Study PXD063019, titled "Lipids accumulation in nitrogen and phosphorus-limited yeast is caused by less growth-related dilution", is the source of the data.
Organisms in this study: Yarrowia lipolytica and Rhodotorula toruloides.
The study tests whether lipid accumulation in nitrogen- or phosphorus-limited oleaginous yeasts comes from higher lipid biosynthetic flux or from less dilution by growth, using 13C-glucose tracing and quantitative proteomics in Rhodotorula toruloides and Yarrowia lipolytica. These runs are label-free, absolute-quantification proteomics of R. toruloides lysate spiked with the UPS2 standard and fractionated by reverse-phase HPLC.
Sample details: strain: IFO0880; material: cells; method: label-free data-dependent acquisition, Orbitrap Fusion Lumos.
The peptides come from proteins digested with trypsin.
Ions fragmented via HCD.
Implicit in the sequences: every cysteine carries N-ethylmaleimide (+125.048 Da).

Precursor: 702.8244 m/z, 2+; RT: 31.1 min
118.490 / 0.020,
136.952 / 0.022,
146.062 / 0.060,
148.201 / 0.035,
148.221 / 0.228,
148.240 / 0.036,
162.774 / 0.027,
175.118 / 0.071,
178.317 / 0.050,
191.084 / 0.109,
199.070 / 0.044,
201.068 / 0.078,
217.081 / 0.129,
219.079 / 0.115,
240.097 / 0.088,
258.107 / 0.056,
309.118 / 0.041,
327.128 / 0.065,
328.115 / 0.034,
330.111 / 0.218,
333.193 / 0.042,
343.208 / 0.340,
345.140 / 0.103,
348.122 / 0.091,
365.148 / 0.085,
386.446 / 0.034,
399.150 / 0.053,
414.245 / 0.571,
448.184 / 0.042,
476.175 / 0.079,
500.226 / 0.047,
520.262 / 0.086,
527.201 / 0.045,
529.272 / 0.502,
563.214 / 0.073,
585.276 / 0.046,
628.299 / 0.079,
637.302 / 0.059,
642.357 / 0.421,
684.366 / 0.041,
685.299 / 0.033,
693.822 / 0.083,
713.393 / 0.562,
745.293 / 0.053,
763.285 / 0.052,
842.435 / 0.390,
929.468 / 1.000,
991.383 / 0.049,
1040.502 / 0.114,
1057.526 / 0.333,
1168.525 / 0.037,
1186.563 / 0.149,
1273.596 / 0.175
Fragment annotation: 175.118 = y1 | 343.208 = y3 | 414.245 = y4 | 529.272 = y5 | 642.357 = y6 | 713.393 = y7 | 842.435 = y8 | 929.468 = y9 | 1057.526 = y10 | 1186.563 = y11 | 1273.596 = y12 | 637.302 = y12++ | 219.079 = b2 | 348.122 = b3 | 476.175 = b4 | 563.214 = b5 | 763.285 = b7 | 1040.502 = y10-NH3 | 520.262 = y10-H2O++ | 585.276 = y11-NH3++ | 628.299 = y12-H2O++ | 201.068 = b2-H2O | 330.111 = b3-H2O | 191.084 = a2 | 448.184 = a4 | 693.822 = prec-H2O++ | 199.070 = internal SE-H2O | 217.081 = internal SE | 240.097 = internal EQ-H2O | 258.107 = internal EQ | 327.128 = internal SEQ-H2O | 345.140 = internal SEQ
Candidates:
1. MSEQSEALDAPAR (99%)
Modified residues: none
Molecular formula: C56H93N17O23S
Theoretical neutral mass: 1403.6351 Da
Mass error: -0.6 ppm
Intensity explained: 86%
Bonds covered: 11 of 12
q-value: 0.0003
Order not shown by the fragments: P11-A12